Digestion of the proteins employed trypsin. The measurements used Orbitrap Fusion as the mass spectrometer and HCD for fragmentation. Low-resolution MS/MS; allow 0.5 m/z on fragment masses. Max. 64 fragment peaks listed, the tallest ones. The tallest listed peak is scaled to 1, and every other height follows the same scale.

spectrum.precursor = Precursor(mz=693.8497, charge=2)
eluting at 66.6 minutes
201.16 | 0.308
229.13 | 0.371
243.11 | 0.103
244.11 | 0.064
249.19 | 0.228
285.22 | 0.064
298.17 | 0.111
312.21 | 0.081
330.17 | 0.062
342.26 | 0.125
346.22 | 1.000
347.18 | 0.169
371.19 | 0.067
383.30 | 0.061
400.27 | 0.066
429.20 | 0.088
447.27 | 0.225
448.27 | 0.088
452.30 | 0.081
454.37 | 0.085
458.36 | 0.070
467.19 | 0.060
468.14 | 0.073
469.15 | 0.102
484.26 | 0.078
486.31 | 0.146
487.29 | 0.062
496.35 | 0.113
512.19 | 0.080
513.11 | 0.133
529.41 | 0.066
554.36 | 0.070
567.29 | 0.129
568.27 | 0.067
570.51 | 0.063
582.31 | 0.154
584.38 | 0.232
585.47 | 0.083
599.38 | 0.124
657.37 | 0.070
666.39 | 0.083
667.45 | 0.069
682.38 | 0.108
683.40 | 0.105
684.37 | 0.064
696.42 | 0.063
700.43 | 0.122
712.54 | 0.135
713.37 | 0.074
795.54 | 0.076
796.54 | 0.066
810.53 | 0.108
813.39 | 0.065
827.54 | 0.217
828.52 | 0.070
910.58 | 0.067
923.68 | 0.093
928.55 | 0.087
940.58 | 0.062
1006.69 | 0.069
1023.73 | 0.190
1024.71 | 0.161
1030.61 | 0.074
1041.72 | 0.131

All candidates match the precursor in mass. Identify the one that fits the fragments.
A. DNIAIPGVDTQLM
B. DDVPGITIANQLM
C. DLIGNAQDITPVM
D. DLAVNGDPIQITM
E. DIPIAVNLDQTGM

Choose C, DLIGNAQDITPVM. Counting the matched b and y ions gives 0 for A, 2 for B, 11 for C, 4 for D and 1 for E.

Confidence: firm, 99%
What each peak is:
249.19  y2
346.22  y3
447.27  y4
229.13  b2
342.26  b3
584.38  b6
712.54  b7
827.54  b8
940.58  b9
1041.72  b10
657.37  y6-H2O
496.35  b5-NH3
567.29  b6-NH3
201.16  a2
371.19  a4
448.27  y4 isotope
585.47  b6 isotope
713.37  b7 isotope
828.52  b8 isotope